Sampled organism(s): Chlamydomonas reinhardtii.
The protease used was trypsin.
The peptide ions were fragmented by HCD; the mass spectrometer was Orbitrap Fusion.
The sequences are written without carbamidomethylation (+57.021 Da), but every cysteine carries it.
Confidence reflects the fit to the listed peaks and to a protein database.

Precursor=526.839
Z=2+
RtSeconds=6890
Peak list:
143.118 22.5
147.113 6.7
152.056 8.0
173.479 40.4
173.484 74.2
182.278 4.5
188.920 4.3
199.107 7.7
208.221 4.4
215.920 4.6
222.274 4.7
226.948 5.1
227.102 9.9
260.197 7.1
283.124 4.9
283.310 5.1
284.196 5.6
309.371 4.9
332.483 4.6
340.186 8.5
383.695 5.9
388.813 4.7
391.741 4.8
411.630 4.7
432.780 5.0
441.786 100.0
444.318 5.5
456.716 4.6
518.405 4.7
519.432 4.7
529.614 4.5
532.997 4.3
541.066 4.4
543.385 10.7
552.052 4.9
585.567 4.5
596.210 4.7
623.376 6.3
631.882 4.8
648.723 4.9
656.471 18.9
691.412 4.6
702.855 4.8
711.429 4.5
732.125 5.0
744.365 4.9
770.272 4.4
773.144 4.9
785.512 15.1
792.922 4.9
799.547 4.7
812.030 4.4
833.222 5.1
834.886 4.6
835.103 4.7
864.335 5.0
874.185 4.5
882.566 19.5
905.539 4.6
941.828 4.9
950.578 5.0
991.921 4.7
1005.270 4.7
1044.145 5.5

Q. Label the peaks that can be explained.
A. y1 147.113; y2 260.197; y4 444.318; y5 543.385; y6 656.471; y7 785.512; y8 882.566; y8++ 441.786; y8-H2O++ 432.780; a2 143.118; int. LVA 284.196; int. IPE 340.186; int. PELVAL 623.376

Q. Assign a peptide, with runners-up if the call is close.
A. GIPELVALLK
Probability correct: 0.99

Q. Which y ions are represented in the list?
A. y1, y2, y4, y5, y6, y7 and y8.

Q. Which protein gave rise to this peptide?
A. phosphoserine phosphatase (CHLRE_04g217955v5, A0A2K3DTK0), residues 101 to 110 (not unique: other genes encoding it, 1).